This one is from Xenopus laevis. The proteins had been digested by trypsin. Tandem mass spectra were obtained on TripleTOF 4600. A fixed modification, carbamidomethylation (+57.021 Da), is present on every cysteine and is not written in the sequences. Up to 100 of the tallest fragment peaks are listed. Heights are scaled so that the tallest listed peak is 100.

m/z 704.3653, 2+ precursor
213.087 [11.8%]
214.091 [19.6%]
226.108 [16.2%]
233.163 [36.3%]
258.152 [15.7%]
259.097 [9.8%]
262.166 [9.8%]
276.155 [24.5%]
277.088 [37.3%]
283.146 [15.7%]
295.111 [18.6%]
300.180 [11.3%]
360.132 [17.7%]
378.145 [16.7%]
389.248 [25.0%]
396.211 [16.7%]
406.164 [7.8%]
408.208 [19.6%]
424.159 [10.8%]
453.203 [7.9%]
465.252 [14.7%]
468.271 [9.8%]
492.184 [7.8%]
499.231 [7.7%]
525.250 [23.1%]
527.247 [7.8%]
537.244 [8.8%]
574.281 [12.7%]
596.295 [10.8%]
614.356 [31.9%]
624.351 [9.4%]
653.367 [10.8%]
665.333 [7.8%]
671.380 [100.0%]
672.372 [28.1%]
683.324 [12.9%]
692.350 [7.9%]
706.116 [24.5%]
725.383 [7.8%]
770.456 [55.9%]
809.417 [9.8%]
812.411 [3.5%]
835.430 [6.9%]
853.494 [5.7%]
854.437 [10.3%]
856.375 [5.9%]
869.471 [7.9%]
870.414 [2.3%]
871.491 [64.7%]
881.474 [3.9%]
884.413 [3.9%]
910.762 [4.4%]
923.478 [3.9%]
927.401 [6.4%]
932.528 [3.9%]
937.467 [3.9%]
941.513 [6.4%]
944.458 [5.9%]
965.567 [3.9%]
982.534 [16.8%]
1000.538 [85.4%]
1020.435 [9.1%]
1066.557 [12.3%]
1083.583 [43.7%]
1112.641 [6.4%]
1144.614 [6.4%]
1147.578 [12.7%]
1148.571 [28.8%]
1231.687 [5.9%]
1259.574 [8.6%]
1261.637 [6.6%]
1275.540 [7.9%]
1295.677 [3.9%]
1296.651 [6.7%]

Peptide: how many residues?
It has 12 residues.

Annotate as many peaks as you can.
276.155 -> y2 | 389.248 -> y3 | 614.356 -> y5 | 671.380 -> y6 | 770.456 -> y7 | 871.491 -> y8 | 1000.538 -> y9 | 1147.578 -> y10 | 574.281 -> y10^2 | 537.244 -> b4 | 1261.637 -> b11 | 258.152 -> y2-18 | 653.367 -> y6-18 | 853.494 -> y8-18 | 982.534 -> y9-18 | 1083.583 -> y10-64 | 233.163 -> a2 | 672.372 -> precursor-64^2 | 277.088 -> internal-M(ox)E | 424.159 -> internal-FM(ox)E

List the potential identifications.
LFM(ox)ETVGPQIEK (firm)

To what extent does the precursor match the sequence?
Theoretical m/z = 704.3631, thus error = +3.2 ppm.

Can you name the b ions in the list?
b4 and b11.

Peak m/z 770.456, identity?
For m/z 770.456, the assignment is y7: the last 7 residues (VGPQIEK), charge 1+.

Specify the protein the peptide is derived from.
Large ribosomal subunit protein mL41A (mrpl41-a, Q6DJI4), residues 89 to 100; it is shared, with other genes numbering 1.